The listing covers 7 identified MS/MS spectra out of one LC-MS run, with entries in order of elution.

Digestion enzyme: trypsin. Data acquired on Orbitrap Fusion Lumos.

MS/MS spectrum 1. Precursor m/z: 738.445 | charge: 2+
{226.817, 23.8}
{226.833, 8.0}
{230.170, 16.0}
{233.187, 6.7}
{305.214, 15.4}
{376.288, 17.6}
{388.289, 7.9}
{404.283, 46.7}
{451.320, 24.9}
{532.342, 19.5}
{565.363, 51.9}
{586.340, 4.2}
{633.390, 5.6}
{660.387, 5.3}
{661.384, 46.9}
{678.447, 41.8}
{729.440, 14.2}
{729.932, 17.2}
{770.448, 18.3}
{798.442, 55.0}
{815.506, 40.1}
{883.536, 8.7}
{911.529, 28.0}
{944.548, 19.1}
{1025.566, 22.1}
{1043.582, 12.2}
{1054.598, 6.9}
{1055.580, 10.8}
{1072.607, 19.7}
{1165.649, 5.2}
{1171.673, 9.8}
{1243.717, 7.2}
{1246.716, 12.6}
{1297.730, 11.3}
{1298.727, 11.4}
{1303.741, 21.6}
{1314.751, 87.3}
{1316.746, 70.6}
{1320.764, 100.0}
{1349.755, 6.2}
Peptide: (tmtpro)-VQEHLNK(tmtpro), very strong, 99%
Modified residues: a TMTpro tag on the N-terminus and a TMTpro tag on K7 | Molecular formula: C53[13C]14H112N14[15N]4O18 | Matched intensity: 55% | Measured neutral mass: 1474.875 Da
Identified fragments:
- 451.32: y1
- 565.36: y2
- 678.45: y3
- 815.51: y4
- 944.55: y5
- 1072.61: y6
- 404.28: b1
- 532.34: b2
- 661.38: b3
- 798.44: b4
- 911.53: b5
- 1025.57: b6
- 1054.60: y6-18
- 1055.58: y6-17
- 376.29: a1
- 633.39: a3
- 770.45: a4
- 883.54: a5
- 729.44: prec-18^2
- 729.93: prec-17^2
- 305.21: cleaved tag

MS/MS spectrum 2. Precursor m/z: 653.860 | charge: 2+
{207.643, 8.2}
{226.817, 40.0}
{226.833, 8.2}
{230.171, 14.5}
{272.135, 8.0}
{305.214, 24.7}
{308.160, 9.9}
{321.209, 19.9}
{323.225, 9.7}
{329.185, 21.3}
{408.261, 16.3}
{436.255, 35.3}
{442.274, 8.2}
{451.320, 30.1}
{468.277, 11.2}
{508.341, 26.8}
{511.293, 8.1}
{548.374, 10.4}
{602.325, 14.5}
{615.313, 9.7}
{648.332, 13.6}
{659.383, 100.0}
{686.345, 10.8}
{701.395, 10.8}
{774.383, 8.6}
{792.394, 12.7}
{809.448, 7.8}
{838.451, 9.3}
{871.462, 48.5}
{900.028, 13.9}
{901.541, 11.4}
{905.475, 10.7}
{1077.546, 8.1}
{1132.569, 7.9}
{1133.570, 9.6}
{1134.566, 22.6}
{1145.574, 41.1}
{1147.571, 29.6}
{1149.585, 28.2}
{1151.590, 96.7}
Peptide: (tmtpro)-MPDGSLLNR, very strong, 98%
Modified residues: a TMTpro tag on the N-terminus | Molecular formula: C49[13C]7H96N14[15N]2O17S | Matched intensity: 33% | Measured neutral mass: 1305.705 Da
Identified fragments:
- 659.38: y6
- 871.46: y8
- 436.26: b1
- 648.33: b3
- 792.39: b5
- 905.48: b6
- 272.14: y2-17
- 774.38: b5-18
- 408.26: a1
- 305.21: cleaved tag

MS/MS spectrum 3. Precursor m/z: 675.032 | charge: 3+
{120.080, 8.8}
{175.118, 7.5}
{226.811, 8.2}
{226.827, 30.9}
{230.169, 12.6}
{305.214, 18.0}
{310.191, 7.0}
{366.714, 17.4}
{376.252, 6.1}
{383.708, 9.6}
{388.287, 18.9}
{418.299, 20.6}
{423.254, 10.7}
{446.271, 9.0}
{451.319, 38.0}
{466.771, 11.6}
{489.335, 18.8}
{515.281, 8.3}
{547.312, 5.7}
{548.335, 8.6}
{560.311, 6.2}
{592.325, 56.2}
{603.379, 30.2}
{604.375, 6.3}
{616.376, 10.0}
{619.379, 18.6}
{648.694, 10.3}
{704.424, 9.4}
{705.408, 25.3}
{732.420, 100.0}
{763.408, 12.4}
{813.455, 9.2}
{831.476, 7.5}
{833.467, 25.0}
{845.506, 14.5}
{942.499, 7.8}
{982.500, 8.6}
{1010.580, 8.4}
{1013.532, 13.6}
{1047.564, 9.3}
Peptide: (tmtpro)-ATDIQLAENM(ox)GITGLR, very strong, 99%
Modified residues: a TMTpro tag on the N-terminus and oxidation on M10 | Molecular formula: C79[13C]7H148N22[15N]2O29S | Matched intensity: 30% | Measured neutral mass: 2022.074 Da
Identified fragments:
- 175.12: y1
- 446.27: y4
- 616.38: y6
- 763.41: y7
- 376.25: b1
- 592.33: b3
- 705.41: b4
- 833.47: b5
- 813.46: y8-64
- 942.50: y9-64
- 1013.53: y10-64
- 305.21: cleaved tag

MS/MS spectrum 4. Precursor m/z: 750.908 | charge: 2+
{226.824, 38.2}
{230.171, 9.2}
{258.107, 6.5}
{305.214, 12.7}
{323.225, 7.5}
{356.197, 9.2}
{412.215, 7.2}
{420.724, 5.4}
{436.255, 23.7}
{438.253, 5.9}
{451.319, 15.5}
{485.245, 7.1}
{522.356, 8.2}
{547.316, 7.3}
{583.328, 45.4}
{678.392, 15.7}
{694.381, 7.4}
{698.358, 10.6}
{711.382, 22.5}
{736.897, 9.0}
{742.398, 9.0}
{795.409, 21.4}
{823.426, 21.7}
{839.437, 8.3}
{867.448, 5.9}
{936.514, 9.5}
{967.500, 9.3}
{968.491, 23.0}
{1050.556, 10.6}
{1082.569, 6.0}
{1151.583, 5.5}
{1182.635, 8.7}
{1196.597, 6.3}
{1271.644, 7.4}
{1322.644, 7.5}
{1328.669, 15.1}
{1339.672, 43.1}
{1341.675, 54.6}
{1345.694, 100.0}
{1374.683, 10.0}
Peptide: (tmtpro)-NQFELNYLR, strong, 90%
Modified residues: a TMTpro tag on the N-terminus | Molecular formula: C62[13C]7H106N16[15N]2O19 | Matched intensity: 16% | Measured neutral mass: 1499.801 Da
Identified fragments:
- 678.39: y5
- 1082.57: y8
- 547.32: b2
- 694.38: b3
- 823.43: b4
- 936.51: b5
- 1050.56: b6
- 1196.60: b7-17
- 742.40: prec-17^2
- 305.21: cleaved tag

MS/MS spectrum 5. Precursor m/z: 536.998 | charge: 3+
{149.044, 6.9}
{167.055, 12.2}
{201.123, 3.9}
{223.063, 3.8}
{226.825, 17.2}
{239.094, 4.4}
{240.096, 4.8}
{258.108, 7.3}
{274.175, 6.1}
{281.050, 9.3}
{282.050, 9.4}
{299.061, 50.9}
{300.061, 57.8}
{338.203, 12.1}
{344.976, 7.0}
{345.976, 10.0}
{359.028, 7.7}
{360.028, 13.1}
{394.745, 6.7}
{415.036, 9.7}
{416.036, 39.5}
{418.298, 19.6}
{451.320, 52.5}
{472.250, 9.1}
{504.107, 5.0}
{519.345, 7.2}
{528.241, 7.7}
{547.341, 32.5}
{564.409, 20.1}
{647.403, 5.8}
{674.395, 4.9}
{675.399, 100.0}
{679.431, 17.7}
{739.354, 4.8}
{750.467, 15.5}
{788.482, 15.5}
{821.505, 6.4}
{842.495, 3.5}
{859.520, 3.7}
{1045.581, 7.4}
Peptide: (tmtpro)-LEQIAADIK(tmtpro), very strong, 99%
Modified residues: a TMTpro tag on the N-terminus and a TMTpro tag on K9 | Molecular formula: C60[13C]14H127N13[15N]4O21 | Matched intensity: 50% | Measured neutral mass: 1607.972 Da
Identified fragments:
- 451.32: y1
- 564.41: y2
- 679.43: y3
- 750.47: y4
- 821.51: y5
- 418.30: b1
- 547.34: b2
- 675.40: b3
- 788.48: b4
- 859.52: b5
- 1045.58: b7
- 842.50: b5-17
- 519.35: a2
- 647.40: a3
- 240.10: int EQ-18
- 258.11: int EQ

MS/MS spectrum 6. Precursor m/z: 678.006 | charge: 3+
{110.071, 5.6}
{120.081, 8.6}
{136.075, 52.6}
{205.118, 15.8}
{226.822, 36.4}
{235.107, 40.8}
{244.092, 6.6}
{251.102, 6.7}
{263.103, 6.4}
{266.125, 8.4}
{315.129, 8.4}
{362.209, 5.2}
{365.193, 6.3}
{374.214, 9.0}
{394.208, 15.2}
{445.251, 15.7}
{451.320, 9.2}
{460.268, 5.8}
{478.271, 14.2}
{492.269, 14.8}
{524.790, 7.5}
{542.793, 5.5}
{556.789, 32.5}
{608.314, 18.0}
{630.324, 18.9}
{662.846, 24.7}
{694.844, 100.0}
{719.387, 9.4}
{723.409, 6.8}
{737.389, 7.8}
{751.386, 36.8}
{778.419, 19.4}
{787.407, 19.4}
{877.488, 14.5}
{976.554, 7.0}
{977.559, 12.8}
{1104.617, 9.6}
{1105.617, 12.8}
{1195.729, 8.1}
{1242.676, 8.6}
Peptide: (tmtpro)-M(ox)TPHPVEFELYYSV, very strong, 99%
Modified residues: a TMTpro tag on the N-terminus and oxidation on M1 | Molecular formula: C89[13C]7H139N17[15N]2O27S | Matched intensity: 50% | Measured neutral mass: 2030.996 Da
Identified fragments:
- 205.12: y2
- 787.41: b4
- 394.21: b4^2
- 492.27: b6^2
- 556.79: b7^2
- 630.32: b8^2
- 694.84: b9^2
- 751.39: b10^2
- 723.41: b4-64
- 251.10: int YS
- 110.07: Imm-H
- 120.08: Imm-F
- 136.08: Imm-Y

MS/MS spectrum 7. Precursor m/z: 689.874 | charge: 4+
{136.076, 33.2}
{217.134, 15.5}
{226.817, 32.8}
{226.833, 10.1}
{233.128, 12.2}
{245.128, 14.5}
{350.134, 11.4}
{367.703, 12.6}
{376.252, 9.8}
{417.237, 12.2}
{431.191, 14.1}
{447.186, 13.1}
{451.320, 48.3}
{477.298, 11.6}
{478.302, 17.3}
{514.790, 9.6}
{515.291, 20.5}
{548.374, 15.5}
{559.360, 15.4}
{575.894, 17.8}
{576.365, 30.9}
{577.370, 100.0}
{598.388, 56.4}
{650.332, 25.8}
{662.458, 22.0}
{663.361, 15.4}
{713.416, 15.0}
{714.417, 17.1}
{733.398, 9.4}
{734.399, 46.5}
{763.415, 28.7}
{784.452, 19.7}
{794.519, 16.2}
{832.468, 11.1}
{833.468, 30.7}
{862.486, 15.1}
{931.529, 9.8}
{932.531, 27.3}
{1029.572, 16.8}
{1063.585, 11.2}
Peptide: (tmtpro)-ETDLVTIGNDAWATGNPVFK(tmtpro), strong, 90%
Modified residues: a TMTpro tag on the N-terminus and a TMTpro tag on K20 | Molecular formula: C112[13C]14H196N26[15N]4O38 | Matched intensity: 20% | Measured neutral mass: 2755.467 Da
Identified fragments:
- 451.32: y1
- 598.39: y2
- 650.33: b3
- 763.42: b4
- 862.49: b5